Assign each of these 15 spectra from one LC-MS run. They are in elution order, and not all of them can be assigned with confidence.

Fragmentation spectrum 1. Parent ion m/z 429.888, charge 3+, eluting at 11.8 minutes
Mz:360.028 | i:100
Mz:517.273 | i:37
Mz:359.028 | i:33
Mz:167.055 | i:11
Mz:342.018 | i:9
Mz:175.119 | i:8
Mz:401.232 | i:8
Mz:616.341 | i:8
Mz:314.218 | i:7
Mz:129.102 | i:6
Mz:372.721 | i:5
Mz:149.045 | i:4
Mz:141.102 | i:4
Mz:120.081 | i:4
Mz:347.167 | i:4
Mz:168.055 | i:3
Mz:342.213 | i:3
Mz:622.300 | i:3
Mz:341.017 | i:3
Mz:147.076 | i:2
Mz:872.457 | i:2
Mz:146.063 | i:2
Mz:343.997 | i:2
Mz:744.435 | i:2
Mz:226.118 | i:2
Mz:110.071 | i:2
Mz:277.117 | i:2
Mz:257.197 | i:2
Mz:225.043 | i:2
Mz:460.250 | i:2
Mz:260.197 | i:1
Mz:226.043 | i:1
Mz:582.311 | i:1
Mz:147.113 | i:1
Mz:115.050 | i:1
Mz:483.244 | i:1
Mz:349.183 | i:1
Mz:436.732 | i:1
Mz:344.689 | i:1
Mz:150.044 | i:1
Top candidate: (+42.01)-MNKPSPK(+114.04)SSR
How sure: 0.90
Mods: acetylation on the N-terminus and a diglycine remnant of ubiquitin on K7
Matched intensity: 6%
Backbone bonds with an ion: 4 of 9
Protein: Translational repressor Pumilio/PUF3 and related RNA-binding proteins (Puf superfamily) (A0A0F7SWM9)
Precursor neutral mass: 1286.642 Da
Order not fixed by the main ion series: M1-K3, P4-S5, P6-K7
What each peak is:
y1 175.119
y3 349.183
y5²⁺ 344.689
y7 872.457
y7²⁺ 436.732
a1 146.063

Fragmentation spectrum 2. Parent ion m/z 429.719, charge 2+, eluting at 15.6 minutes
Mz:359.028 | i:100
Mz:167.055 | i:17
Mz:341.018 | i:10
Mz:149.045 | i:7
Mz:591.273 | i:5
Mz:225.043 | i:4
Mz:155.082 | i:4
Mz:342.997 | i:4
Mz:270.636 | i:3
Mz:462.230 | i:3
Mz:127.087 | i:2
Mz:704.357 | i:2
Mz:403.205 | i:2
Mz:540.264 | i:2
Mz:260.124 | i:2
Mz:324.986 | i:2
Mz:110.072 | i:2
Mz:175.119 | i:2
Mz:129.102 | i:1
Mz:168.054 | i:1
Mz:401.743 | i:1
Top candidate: GPIESAER
How sure: 0.90
Mods: none
Matched intensity: 10%
Backbone bonds with an ion: 4 of 7
Protein: ATP synthase subunit alpha (A0A0F7SX45)
Precursor neutral mass: 857.423 Da
Order not fixed by the main ion series: G1-P2, S5-E7
What each peak is:
y1 175.119
y4 462.230
y5 591.273
y6 704.357
b2 155.082
a2 127.087

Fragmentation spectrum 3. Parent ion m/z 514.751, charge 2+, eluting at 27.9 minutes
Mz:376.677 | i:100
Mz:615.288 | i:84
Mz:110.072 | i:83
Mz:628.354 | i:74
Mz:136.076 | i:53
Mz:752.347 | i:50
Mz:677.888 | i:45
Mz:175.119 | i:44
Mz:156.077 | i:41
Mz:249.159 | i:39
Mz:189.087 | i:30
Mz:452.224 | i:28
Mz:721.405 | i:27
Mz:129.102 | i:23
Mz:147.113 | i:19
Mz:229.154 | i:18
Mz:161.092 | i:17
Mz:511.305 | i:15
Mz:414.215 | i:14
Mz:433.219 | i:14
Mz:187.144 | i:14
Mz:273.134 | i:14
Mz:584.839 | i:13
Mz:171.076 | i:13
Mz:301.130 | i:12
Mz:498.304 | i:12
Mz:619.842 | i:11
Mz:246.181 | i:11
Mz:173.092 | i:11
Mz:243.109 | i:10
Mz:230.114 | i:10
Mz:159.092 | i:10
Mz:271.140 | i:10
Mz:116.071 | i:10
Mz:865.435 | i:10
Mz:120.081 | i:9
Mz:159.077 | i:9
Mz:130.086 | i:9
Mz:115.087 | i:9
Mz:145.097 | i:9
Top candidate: YLHYYNR
How sure: 0.98
Mods: none
Matched intensity: 53%
Backbone bonds with an ion: 5 of 6
Protein: RBR-type E3 ubiquitin transferase (A0A0F7SPN5)
Precursor neutral mass: 1027.487 Da
Order not fixed by the main ion series: Y5-N6
What each peak is:
y1 175.119
y3 452.224
y4 615.288
y5 752.347
y5²⁺ 376.677
y6 865.435
y6²⁺ 433.219
b3 414.215
a2 249.159
HY-CO internal 273.134
HY internal 301.130
H immonium 110.072
Y immonium 136.076

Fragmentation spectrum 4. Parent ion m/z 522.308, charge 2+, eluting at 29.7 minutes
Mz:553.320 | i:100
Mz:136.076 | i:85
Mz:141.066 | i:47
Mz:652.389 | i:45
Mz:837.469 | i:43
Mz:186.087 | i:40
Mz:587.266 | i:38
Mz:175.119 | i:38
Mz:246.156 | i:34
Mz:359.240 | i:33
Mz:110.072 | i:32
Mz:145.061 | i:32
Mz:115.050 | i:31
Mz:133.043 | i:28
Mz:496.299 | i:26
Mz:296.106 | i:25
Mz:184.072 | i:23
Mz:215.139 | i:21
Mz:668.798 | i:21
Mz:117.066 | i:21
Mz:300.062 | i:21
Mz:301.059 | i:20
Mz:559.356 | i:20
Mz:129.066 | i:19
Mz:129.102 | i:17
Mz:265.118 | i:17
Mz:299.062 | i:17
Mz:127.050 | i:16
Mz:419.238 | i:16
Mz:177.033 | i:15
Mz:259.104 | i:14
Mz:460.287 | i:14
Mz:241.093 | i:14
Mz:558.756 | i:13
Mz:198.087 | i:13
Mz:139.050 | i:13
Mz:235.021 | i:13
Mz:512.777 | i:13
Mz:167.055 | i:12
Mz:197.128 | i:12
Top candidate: ELEIVK(+114.04)AK
How sure: 0.85
Mods: a diglycine remnant of ubiquitin on K6
Matched intensity: 7%
Backbone bonds with an ion: 2 of 7
Protein: Ran protein binding protein (A0A0F7SEL9)
Precursor neutral mass: 1042.601 Da
Order not fixed by the main ion series: E1-I4, K6-K8
What each peak is:
y3 460.287
y4 559.356
y1-H2O 129.102
a2 215.139

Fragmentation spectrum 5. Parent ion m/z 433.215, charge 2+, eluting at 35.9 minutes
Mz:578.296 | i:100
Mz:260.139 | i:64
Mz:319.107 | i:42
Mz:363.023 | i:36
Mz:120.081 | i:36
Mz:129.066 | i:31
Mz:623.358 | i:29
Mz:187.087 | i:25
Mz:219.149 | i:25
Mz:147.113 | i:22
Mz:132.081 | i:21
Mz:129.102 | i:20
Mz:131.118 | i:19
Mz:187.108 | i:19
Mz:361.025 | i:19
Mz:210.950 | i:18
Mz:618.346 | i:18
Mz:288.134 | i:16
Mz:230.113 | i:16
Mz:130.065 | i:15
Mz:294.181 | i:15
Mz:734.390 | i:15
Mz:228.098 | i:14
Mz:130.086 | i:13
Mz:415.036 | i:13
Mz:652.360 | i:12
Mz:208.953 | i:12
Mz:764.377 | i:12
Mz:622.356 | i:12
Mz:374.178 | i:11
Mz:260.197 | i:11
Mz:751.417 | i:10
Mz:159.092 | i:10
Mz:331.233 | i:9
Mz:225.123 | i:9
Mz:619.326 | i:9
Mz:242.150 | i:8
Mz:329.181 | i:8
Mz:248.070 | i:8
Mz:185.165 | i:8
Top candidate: TWSC(+57.02)AIK
How sure: 0.99
Mods: carbamidomethylation on C4
Matched intensity: 41%
Backbone bonds with an ion: 5 of 6
Protein: Signal recognition particle subunit SRP14 (A0A0F7SVL0)
Precursor neutral mass: 864.415 Da
Order not fixed by the main ion series: S3-C4
What each peak is:
y1 147.113
y2 260.197
y3 331.233
y5 578.296
y6 764.377
b2 288.134
y1-H2O 129.102
y1-NH3 130.086
y6-NH3²⁺ 374.178
a2 260.139
SC(+57.02)A internal 319.107
W immonium 159.092

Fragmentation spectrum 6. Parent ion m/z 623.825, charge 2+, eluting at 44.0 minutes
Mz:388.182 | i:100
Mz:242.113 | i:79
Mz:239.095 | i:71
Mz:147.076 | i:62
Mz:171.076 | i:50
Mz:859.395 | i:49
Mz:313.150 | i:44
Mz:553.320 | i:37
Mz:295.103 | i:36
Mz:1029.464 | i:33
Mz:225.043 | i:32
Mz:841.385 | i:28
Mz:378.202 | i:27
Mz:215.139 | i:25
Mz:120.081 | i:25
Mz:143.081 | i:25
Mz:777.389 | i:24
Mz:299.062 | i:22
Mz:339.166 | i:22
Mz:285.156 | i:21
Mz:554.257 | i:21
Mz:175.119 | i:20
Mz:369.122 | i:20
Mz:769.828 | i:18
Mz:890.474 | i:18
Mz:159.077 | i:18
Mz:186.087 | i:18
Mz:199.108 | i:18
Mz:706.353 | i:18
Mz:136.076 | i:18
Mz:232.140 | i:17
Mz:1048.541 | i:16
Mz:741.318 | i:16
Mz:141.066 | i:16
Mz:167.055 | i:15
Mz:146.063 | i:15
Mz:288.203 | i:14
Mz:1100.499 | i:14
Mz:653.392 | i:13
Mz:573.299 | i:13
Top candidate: TPSALASFSTHK
How sure: 0.90
Mods: none
Matched intensity: 13%
Backbone bonds with an ion: 5 of 11
Protein: Uncharacterized conserved protein (A0A0F7SHX7)
Precursor neutral mass: 1245.635 Da
Order not fixed by the main ion series: S3-A4, S7-K12
What each peak is:
y6 706.353
y7 777.389
y8 890.474
y10 1048.541
y11²⁺ 573.299
b2 199.108
b4-H2O 339.166
F immonium 120.081

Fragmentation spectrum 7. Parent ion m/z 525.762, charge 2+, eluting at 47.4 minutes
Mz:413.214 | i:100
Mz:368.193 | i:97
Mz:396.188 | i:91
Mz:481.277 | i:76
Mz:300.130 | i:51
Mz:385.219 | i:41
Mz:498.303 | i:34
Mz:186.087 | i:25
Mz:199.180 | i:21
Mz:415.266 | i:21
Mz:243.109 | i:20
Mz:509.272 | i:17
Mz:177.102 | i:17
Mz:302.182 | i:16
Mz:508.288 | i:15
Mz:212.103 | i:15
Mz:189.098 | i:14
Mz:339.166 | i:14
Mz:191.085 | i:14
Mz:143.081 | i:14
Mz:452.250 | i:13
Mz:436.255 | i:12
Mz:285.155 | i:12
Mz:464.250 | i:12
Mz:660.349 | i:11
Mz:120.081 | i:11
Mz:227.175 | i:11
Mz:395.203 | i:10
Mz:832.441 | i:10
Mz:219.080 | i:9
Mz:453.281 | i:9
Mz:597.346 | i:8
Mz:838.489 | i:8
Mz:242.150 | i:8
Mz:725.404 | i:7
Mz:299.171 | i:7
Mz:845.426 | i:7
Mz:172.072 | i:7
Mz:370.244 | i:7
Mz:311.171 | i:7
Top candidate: SMATALEEAK
How sure: 0.60
Precursor neutral mass: 1049.509 Da
What each peak is:
y6 660.349
y8 832.441
b2 219.080
a2 191.085

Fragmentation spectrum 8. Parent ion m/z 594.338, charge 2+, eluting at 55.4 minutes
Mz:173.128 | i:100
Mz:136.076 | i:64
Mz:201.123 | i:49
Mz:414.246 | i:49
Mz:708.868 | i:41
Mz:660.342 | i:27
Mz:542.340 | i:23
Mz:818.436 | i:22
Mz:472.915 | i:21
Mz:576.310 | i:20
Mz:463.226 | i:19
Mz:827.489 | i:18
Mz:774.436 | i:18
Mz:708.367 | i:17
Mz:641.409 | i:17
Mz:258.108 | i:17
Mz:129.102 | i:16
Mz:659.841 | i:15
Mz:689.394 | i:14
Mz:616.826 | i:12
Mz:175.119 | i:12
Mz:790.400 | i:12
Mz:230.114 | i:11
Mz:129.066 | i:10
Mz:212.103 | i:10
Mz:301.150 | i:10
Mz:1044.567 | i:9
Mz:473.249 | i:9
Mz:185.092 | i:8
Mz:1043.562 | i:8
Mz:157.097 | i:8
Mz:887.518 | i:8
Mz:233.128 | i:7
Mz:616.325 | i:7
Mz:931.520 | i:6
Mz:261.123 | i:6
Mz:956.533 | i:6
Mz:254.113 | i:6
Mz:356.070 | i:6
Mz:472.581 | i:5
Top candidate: ASAAIGGVTELAK
How sure: 0.90
Mods: none
Matched intensity: 16%
Backbone bonds with an ion: 3 of 12
Protein: STM1-like N-terminal domain-containing protein (A0A0F7SWX1)
Precursor neutral mass: 1186.661 Da
Order not fixed by the main ion series: A1-A3, G6-K13
What each peak is:
y8 774.436
y9 887.518
b3 230.114
b4 301.150
y1-H2O 129.102
y2-NH3 201.123
b3-H2O 212.103
Likely interfering peptide: GAEIEIIGSGSR/2 at m/z 594.82, with b2 129.066, y1 175.119, b3 258.108, y5 463.226, y6 576.310, y7 689.394, y8 818.436, y9 931.520

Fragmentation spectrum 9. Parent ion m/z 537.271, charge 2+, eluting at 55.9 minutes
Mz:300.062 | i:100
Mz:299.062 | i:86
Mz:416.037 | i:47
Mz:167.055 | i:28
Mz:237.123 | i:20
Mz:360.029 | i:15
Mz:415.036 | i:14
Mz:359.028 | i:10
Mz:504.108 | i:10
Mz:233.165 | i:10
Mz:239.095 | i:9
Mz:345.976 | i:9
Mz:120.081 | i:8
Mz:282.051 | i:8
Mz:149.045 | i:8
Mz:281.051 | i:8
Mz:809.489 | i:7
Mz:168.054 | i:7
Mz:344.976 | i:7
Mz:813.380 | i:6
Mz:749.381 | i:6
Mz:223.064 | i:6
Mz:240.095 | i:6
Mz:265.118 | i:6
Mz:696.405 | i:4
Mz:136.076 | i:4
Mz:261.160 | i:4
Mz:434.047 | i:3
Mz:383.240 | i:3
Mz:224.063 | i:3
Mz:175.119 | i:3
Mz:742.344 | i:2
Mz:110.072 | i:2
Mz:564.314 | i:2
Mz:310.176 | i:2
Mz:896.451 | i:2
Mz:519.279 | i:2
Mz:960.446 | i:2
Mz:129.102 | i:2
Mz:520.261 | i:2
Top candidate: IFAAVM(+15.99)DYK
How sure: 0.90
Mods: oxidation on M6
Matched intensity: 10%
Backbone bonds with an ion: 4 of 8
Protein: Elongation factor 2 (A0A0F7SHF5)
Precursor neutral mass: 1072.527 Da
Order not fixed by the main ion series: A4-D7, Y8-K9
What each peak is:
y2 310.176
y6 742.344
y7 813.380
y8 960.446
b2 261.160
y1-H2O 129.102
y7-CH4SO 749.381
y8-CH4SO 896.451
a2 233.165
F immonium 120.081
Y immonium 136.076

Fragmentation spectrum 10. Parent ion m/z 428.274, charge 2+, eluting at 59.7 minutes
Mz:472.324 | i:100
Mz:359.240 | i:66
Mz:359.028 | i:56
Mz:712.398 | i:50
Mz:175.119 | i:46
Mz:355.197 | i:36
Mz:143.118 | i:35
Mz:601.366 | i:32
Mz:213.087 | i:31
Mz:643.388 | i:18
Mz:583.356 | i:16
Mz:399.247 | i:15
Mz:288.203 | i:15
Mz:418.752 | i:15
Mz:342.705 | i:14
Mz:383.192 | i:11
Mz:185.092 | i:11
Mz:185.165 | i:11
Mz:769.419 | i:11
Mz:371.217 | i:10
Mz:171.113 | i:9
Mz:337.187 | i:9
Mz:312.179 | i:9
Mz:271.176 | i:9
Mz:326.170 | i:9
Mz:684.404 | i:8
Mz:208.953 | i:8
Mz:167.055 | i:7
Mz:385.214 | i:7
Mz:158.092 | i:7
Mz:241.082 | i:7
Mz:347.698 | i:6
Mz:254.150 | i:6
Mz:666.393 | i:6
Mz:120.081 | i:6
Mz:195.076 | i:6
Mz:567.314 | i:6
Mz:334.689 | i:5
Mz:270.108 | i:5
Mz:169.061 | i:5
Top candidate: LVNLLQR
How sure: 0.60
Other possibilities: IVKVSGPR [0.25]
Precursor neutral mass: 854.533 Da
What each peak is, assuming the first:
y1 175.119
y5 643.388
y1-NH3 158.092
a2 185.165

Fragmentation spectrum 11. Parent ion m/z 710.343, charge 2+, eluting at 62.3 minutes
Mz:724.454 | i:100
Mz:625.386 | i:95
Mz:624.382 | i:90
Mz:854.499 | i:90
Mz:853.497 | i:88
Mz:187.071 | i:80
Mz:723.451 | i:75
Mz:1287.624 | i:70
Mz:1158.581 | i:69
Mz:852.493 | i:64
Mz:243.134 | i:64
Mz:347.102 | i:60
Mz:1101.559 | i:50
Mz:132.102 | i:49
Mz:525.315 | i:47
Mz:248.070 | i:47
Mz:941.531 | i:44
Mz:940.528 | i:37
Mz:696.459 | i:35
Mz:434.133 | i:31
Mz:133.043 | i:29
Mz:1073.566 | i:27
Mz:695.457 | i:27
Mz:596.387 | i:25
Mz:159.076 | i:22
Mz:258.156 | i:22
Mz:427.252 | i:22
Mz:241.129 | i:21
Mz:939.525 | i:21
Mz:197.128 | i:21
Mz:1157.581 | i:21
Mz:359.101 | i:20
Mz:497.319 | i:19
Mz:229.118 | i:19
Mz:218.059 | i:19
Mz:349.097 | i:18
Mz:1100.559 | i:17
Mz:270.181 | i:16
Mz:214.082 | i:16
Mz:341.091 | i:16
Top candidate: GVIANTLDEAEC(+57.02)K
How sure: 0.60
Precursor neutral mass: 1418.671 Da
What each peak is:
b3 270.181
C(cam) immonium 133.043
Likely interfering peptide: TRGPIVVESC(+57.02)GEI/2 at m/z 708.86, with y1 132.102, b2 258.156, b5 525.315, b6 624.382, b7 723.451, b8 852.493, b9 939.525

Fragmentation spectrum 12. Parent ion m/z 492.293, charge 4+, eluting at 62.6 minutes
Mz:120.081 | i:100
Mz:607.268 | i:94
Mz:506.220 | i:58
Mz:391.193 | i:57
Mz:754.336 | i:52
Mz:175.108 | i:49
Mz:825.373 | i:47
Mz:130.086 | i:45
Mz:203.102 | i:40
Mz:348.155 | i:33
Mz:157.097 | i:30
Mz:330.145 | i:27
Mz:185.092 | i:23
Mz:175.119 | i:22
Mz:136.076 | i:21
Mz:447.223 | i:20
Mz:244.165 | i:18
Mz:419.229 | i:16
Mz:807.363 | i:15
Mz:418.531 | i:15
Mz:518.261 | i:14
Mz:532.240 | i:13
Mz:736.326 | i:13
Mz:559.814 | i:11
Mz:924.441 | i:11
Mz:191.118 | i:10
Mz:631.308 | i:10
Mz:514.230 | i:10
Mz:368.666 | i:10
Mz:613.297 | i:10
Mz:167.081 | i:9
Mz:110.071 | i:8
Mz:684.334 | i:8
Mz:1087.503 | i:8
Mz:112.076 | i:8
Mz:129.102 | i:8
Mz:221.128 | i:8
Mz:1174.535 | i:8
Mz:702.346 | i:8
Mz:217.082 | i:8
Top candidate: LGPK(+114.04)KPLPDAVHILEPK
How sure: 0.35
Other possibilities: LGPKK(+114.04)PLPDAVHILEPK [0.25]
Precursor neutral mass: 1965.143 Da
What each peak is, assuming the first:
y2 244.165
y10²⁺ 559.814
y1-H2O 129.102
y1-NH3 130.086
H immonium 110.071

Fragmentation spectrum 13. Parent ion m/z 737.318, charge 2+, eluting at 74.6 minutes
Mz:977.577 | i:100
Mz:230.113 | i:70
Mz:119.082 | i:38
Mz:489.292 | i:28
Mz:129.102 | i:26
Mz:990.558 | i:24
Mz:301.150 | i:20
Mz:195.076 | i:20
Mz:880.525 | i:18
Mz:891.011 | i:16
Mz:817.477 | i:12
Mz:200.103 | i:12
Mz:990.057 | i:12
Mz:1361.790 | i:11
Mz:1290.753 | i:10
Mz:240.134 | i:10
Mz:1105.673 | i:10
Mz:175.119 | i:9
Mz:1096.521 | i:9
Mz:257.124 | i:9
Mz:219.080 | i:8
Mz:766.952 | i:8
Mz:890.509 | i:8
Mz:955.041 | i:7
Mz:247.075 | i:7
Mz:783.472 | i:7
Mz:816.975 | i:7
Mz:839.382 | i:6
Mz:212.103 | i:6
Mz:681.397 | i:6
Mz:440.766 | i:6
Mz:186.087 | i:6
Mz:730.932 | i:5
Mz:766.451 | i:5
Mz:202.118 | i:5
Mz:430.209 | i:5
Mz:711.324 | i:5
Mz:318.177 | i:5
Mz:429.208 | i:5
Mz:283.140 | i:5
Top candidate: DMMGSLQMQYNR
How sure: 0.90
Mods: none
Matched intensity: 8%
Backbone bonds with an ion: 5 of 11
Protein: ATP synthase subunit gamma (A0A0F7SJ90)
Precursor neutral mass: 1472.621 Da
Order not fixed by the main ion series: D1-M2, G4-L6, M8-N11
What each peak is:
y1 175.119
y5 711.324
y6 839.382
y9 1096.521
b2 247.075
a2 219.080
Likely interfering peptide: TQAQFTAVAGQKPPGPVEIIR/3 at m/z 736.74, with b2 230.113, b3 301.150, b4 429.208, y7 783.472, y8 880.525, y9 977.577, y10 1105.673, y12 1290.753, y13 1361.790

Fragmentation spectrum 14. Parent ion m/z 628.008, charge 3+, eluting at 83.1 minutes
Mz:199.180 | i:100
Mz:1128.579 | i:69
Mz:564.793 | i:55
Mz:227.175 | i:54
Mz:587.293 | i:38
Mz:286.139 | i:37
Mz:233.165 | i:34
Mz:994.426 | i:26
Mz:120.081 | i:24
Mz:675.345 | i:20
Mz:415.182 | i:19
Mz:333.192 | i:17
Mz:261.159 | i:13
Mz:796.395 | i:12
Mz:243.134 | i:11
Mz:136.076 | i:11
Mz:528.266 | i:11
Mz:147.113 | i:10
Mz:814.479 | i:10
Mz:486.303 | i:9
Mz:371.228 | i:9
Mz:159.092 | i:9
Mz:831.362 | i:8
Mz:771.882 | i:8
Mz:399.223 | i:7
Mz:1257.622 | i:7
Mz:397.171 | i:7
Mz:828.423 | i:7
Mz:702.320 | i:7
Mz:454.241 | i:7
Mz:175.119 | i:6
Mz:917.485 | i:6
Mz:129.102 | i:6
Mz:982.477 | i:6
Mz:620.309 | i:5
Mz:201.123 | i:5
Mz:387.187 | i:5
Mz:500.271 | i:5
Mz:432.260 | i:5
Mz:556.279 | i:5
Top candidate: LLIGDLEPNK(+114.04)GGEVWK
How sure: 0.99
Mods: a diglycine remnant of ubiquitin on K10
Matched intensity: 65%
Backbone bonds with an ion: 9 of 15
Protein: Elongation factor 3 (A0A0F7SH72)
Precursor neutral mass: 1881.002 Da
Order not fixed by the main ion series: G4-L6, P8-N9, G11-E13
What each peak is:
y1 147.113
y2 333.192
y3 432.260
y6 675.345
y7 917.485
y9 1128.579
y9²⁺ 564.793
y10 1257.622
y13²⁺ 771.882
y14²⁺ 828.423
b2 227.175
y1-H2O 129.102
y9-NH3²⁺ 556.279
y10-H2O²⁺ 620.309
a2 199.180
LE internal 243.134
IGD internal 286.139
LIGD internal 399.223
GDLE internal 415.182
PNK(+114.04) internal 454.241
W immonium 159.092

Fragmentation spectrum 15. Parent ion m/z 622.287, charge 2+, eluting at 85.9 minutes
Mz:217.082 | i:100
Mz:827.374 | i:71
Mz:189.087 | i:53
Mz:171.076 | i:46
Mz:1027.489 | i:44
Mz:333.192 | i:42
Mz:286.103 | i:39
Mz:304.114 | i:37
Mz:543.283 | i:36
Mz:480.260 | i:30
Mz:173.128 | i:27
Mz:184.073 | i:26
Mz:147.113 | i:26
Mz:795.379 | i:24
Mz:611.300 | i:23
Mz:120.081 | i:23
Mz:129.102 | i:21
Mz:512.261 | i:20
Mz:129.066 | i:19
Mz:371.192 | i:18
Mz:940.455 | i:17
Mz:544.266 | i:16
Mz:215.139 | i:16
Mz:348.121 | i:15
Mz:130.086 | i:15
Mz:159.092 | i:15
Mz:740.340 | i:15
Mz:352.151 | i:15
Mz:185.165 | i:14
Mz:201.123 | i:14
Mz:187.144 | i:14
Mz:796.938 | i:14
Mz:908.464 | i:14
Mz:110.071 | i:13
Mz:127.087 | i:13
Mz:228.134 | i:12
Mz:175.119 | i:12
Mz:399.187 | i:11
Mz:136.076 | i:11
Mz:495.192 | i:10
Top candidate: TDSLSEMFWK
How sure: 0.99
Mods: none
Matched intensity: 65%
Backbone bonds with an ion: 8 of 9
Protein: Thioredoxin-like fold (A0A0F7SF05)
Precursor neutral mass: 1242.559 Da
Order not fixed by the main ion series: T1-D2
What each peak is:
y1 147.113
y2 333.192
y3 480.260
y4 611.300
y5 740.340
y6 827.374
y7 940.455
y8 1027.489
b2 217.082
b3 304.114
y1-H2O 129.102
y1-NH3 130.086
b3-H2O 286.103
b4-H2O 399.187
a2 189.087
SL-CO internal 173.128
SL internal 201.123
SEM internal 348.121
SEMF internal 495.192
F immonium 120.081
W immonium 159.092

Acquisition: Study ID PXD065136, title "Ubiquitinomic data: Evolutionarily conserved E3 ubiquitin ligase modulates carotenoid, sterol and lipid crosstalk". Species: Phaffia rhodozyma. Sample conditions: strain: CBS 6938; genotype: wild type; material: cells; time: 12 h culture; extract: K-ε-GG ubiquitin remnant peptide enrichment. Digestion was done with trypsin. Instrument used: Q Exactive HF-X. Fragmentation used: HCD.